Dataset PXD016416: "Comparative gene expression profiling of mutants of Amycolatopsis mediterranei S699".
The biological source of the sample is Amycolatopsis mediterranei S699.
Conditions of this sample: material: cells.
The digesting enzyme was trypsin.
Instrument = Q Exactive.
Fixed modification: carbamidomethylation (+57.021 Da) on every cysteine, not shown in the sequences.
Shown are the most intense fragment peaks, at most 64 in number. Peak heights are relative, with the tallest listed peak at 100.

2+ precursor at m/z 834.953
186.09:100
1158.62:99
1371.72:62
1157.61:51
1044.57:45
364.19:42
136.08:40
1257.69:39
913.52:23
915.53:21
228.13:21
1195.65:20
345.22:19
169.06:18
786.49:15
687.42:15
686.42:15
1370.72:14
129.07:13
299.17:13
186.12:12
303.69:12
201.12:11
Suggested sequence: GQINVNEEVEIVGIR - 90%
Elemental formula: C71H121N21O25
Calculated mass: 1667.8842 Da
Matched intensity: 32%
Bonds covered: 5 of 14
Taxon: Amycolatopsis mediterranei
Precursor neutral mass: 1667.891 Da
Marked peaks: b2 186.09, y10 1157.61, y3 345.22, b2-NH3 169.06, y6 686.42, y12 1370.72, b3 299.17